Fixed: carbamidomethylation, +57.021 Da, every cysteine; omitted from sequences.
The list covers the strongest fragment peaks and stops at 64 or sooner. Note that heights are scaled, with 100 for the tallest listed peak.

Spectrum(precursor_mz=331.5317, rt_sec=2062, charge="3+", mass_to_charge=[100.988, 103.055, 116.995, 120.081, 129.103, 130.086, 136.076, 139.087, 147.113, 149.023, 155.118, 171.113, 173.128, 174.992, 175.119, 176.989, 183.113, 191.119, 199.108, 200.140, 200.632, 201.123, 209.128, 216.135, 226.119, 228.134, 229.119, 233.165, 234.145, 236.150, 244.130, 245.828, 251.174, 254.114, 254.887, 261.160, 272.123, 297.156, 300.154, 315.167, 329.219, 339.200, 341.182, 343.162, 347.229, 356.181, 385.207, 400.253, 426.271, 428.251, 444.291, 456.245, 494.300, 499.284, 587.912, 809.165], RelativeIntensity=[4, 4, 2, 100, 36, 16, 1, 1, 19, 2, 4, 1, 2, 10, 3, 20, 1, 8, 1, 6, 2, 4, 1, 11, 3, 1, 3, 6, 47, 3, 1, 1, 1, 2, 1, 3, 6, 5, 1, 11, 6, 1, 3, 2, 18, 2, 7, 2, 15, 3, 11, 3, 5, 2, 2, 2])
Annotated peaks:
mz,ion
147.113,y1
234.145,y2
347.229,y3
494.300,y4
200.140,b2
315.167,b3
428.251,b4
499.284,b5
129.103,y1-H2O
130.086,y1-NH3
216.135,y2-H2O
329.219,y3-H2O
183.113,b2-NH3
297.156,b3-H2O
400.253,a4
173.128,int(LS-CO)
201.123,int(LS)
229.119,int(DL)
233.165,int(FL-CO)
244.130,int(KD)
261.160,int(FL)
300.154,int(DLA)
120.081,immonium F
Peptide call: AKDLAFLSK, probability 99%
Modifications: none
Theoretical neutral mass: 991.5702 Da
Error: +3.1 ppm
Matched intensity: 70%
Order not fixed by the main ion series: A1-K2

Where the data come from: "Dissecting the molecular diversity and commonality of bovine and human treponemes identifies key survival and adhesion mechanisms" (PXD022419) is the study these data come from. Recorded for this sample: organism: Treponema pedis; material: cell pellet. The proteins were cleaved with trypsin. The experiment used Q Exactive as its mass spectrometer.